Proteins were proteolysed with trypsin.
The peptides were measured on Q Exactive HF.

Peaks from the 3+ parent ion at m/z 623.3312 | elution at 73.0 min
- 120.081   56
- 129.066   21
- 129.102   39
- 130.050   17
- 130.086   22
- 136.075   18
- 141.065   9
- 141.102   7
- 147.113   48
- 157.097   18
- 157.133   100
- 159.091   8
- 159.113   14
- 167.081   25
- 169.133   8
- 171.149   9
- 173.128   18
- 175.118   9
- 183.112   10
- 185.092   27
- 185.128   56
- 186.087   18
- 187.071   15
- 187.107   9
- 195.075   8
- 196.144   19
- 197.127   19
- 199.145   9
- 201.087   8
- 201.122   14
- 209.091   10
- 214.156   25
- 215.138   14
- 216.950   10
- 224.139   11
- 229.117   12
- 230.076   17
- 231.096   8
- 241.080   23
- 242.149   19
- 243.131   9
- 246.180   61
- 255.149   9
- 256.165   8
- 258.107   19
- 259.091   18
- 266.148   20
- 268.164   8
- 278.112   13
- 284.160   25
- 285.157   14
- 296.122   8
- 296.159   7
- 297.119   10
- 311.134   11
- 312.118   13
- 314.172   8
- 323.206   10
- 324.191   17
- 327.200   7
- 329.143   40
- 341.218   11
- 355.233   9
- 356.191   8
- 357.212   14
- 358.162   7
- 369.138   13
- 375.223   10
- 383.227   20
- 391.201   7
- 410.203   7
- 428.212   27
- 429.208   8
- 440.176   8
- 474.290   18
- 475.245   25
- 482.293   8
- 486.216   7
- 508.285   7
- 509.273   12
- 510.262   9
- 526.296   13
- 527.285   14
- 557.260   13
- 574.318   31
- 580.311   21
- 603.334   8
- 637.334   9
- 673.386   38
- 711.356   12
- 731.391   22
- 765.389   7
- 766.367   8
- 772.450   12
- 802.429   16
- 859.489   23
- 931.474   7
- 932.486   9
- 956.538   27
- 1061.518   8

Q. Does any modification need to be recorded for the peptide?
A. Negative.

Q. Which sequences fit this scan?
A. QIVANAGEEPSVVVNDVK
Posterior probability: 99%

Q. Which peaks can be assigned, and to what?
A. 147.113 = y1+ | 246.180 = y2+ | 475.245 = y4+ | 574.318 = y5+ | 673.386 = y6+ | 772.450 = y7+ | 859.489 = y8+ | 956.538 = y9+ | 242.149 = b2+ | 341.218 = b3+ | 526.296 = b5+ | 129.102 = y1-H2O+ | 130.086 = y1-NH3+ | 224.139 = b2-H2O+ | 323.206 = b3-H2O+ | 324.191 = b3-NH3+ | 508.285 = b5-H2O+ | 509.273 = b5-NH3+ | 580.311 = b6-NH3+ | 637.334 = b7-NH3+ | 765.389 = b8-H2O+ | 766.367 = b8-NH3+ | 214.156 = a2+ | 258.107 = int. AGE | 266.148 = int. PSV-H2O | 284.160 = int. PSV | 285.157 = int. VAN | 329.143 = int. VND | 356.191 = int. VANA | 383.227 = int. PSVV | 428.212 = int. VVND | 482.293 = int. PSVVV
Looks chimeric with: ALEEAGAEVEVK (2+), giving 185.128 = b2+ | 314.172 = b3+ | 375.223 = y3+ | 474.290 = y4+ | 603.334 = y5+ | 731.391 = y7+ | 802.429 = y8+ | 931.474 = y9+